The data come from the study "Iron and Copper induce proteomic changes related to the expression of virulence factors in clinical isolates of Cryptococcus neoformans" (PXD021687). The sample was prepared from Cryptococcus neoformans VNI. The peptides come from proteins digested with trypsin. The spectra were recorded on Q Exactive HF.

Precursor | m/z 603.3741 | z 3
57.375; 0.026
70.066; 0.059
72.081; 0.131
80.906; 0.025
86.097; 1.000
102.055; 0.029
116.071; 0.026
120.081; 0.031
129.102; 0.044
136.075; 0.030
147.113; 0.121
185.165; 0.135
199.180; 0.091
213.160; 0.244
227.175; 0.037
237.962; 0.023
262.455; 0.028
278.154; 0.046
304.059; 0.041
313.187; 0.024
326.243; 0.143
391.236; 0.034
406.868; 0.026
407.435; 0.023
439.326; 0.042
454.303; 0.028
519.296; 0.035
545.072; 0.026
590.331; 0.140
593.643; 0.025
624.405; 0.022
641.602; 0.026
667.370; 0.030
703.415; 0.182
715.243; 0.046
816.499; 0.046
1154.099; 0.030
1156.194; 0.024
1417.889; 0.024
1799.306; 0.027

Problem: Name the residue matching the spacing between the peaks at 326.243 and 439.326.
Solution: The gap amounts to 113.083; the matching residue is leucine or isoleucine (L/I) at residue mass 113.084.

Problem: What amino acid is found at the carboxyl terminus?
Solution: K, lysine.

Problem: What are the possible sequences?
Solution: VLLIGAGPTGLILAQLMK (confidence 99%)

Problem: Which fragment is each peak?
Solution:
- 147.113: y1+ +K
- 278.154: y2+ +M
- 391.236: y3+ +L
- 519.296: y4+ +Q
- 590.331: y5+ +A
- 703.415: y6+ +L
- 816.499: y7+ +I
- 213.160: b2+ +VL
- 326.243: b3+ +L
- 439.326: b4+ +I
- 624.405: b7+ +GAG
- 129.102: y1-H2O+
- 185.165: a2+
- 199.180: LL-CO internal
- 227.175: LL internal
- 313.187: LAQ internal
- 70.066: Imm-P
- 72.081: Imm-V
- 86.097: Imm-L/I

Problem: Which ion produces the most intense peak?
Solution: m/z 86.097, ion Imm-L/I, the immonium ion of leucine or isoleucine.